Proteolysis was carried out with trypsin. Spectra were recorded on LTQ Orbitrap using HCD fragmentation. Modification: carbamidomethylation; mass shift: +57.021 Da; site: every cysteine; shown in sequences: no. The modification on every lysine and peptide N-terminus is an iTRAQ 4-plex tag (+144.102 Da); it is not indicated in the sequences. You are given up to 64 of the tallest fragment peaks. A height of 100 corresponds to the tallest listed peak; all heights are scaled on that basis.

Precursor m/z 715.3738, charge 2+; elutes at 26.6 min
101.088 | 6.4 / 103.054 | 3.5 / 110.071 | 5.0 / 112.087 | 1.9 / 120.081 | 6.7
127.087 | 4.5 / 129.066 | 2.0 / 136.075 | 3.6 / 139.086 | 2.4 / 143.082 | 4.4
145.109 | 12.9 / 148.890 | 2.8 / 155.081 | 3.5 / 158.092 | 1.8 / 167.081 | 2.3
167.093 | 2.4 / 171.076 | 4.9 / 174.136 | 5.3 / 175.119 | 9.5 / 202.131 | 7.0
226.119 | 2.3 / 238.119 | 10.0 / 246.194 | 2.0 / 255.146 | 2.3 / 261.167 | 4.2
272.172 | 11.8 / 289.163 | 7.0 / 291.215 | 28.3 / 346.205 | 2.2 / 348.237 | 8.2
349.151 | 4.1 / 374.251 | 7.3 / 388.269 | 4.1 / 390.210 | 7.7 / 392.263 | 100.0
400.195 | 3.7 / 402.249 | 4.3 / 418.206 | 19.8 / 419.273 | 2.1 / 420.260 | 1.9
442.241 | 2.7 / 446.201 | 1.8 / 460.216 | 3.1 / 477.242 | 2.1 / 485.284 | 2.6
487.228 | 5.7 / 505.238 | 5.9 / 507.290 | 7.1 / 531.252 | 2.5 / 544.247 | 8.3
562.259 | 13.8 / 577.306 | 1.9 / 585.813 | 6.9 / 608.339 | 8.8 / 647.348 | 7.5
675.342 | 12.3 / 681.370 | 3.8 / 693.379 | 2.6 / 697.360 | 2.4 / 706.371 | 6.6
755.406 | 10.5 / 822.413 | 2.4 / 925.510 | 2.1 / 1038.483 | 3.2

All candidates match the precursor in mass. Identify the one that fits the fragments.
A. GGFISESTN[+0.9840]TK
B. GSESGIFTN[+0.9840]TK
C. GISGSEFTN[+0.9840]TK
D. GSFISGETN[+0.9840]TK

Best fit: B
Ion types: b and y; matched: 7 for A, 14 for B, 10 for C and 9 for D.

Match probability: 0.99
Annotated peaks: 120.081 (imm F), 145.109 (intact tag), 174.136 (a1), 202.131 (b1), 261.167 (a2), 289.163 (b2), 291.215 (y1), 374.251 (y2-H2O), 390.210 (a3), 392.263 (y2), 400.195 (b3-H2O), 418.206 (b3), 477.242 (a4), 487.228 (b4-H2O), 505.238 (b4), 507.290 (y3), 544.247 (b5-H2O), 562.259 (b5), 608.339 (y4), 647.348 (a6), 675.342 (b6), 706.371 (precursor-H2O++), 755.406 (y5), 822.413 (b7), 925.510 (y7), 1038.483 (b9)